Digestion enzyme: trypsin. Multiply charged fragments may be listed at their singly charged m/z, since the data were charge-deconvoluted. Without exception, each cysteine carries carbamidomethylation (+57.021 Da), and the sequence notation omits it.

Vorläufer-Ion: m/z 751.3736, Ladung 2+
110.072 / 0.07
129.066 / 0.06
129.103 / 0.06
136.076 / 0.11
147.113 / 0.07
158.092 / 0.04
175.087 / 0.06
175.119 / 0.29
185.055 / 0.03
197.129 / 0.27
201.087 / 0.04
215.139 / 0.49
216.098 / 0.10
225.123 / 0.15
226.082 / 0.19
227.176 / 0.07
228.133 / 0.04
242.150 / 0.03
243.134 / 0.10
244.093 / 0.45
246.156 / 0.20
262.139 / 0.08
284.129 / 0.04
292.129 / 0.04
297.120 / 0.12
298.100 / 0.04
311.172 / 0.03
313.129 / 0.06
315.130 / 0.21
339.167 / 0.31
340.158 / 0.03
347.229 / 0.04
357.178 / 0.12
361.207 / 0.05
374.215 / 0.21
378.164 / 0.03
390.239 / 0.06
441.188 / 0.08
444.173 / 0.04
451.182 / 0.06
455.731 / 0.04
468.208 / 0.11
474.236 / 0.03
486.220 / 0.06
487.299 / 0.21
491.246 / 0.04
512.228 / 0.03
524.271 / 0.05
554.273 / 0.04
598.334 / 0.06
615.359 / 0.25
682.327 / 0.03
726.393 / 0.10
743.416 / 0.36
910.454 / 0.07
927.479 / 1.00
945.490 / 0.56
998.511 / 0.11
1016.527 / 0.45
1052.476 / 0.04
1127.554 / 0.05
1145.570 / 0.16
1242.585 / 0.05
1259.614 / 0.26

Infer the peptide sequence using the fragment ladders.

The precursor appears at m/z 751.3736 with charge 2+; its neutral mass is 1500.733 Da.

Here is the y series, read from the C-terminus and starting from water plus a proton (19.018):
y1 175.119: +156.101 = R
y2 246.156: +71.037 = A
y3 374.215: +128.059 = Q
y4 487.299: +113.084 = L/I
y5 615.359: +128.060 = Q
y6 743.416: +128.057 = Q
y(n) 945.490: +202.074 = a gap that may be A + M, or D + S (this step gives no order)
y(n) 1016.527: +71.037 = A
y(n) 1145.570: +129.043 = E
y(n) 1259.614: +114.044 = N
Subtracting the last y ion from MH+: 242.13 = a gap that may be E + L/I, or K + N (this step gives no order)

b-ion series, N-terminus onward, starting at 1.007 (a proton):
b2 243.134: +242.127 = a gap that may be E + L/I, or K + N (this step gives no order)
b3 357.178: +114.044 = N
b4 486.220: +129.042 = E

These singly charged ions give only part of the sequence: (242.127 Da)NEA(202.074 Da)QQLQAR. L stands for leucine or isoleucine, which have the same mass.

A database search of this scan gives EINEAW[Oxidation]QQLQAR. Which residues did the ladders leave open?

- EI: calculated 242.127, observed 242.127
- W[Oxidation]: calculated 202.074, observed 202.074
Total: 1500.732 Da calculated, 1500.733 Da from the precursor.

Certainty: fairly high, 90%
Fragment annotation:
158.092 → y1-NH3
175.119 → y1
201.087 → int EA
215.139 → a2
216.098 → int NE-CO
225.123 → b2-H2O
226.082 → int NE-H2O
228.133 → int IN
242.150 → int QL
243.134 → b2
244.093 → int NE
246.156 → y2
297.120 → int NEA-H2O
315.130 → int NEA
339.167 → b3-H2O
357.178 → b3
374.215 → y3
468.208 → b4-H2O
486.220 → b4
487.299 → y4
598.334 → y5-NH3
615.359 → y5
726.393 → y6-NH3
743.416 → y6
945.490 → y7
1016.527 → y8
1127.554 → y9-H2O
1145.570 → y9
1242.585 → y10-NH3
1259.614 → y10